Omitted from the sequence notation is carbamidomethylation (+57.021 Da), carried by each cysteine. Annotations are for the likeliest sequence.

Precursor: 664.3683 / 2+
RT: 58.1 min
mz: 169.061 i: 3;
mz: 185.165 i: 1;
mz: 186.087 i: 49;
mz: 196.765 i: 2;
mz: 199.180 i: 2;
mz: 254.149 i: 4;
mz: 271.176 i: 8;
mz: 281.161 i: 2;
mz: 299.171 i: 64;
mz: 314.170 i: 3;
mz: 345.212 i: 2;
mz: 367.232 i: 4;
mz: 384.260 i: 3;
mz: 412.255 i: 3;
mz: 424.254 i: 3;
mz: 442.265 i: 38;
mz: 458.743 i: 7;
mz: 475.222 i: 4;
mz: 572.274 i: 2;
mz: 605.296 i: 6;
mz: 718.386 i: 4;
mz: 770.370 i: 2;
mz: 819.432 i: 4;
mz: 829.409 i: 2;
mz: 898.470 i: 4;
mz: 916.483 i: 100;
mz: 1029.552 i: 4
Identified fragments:
- 345.212: y3 +PTK
- 442.265: y4 +P
- 605.296: y5 +M(+31.99)
- 718.386: y6 +L
- 819.432: y7 +T
- 916.483: y8 +P
- 458.743: y8 2+
- 186.087: b2 +AN
- 299.171: b3 +L
- 412.255: b4 +I
- 424.254: y4-H2O
- 898.470: y8-H2O
- 169.061: b2-NH3
- 281.161: b3-H2O
- 271.176: a3
- 384.260: a4
- 475.222: internal PTLM(+31.99)
- 572.274: internal PTLM(+31.99)P
Top candidate: ANLIPTLM(+31.99)PPTK - 90%
PTMs: dioxidation on M8
Molecular formula: C59H102N14O18S
Mass error: +0.2 ppm
Matched intensity: 93%
Backbone bonds with an ion: 8 of 11
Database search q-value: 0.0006
Source protein: Nucleoporin POM33 (SMACR_00774, A0A8S8ZVA8)
Organism: Sordaria macrospora
Measured neutral mass: 1326.722 Da
Order not fixed by the main ion series: A1-N2, P10-K12

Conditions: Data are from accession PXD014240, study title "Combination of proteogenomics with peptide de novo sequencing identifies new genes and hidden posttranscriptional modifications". Taxon: Sordaria macrospora. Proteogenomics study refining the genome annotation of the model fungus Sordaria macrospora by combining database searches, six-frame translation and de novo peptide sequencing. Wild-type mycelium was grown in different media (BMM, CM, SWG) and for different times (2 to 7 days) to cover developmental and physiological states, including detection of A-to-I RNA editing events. Proteolytic enzyme: trypsin.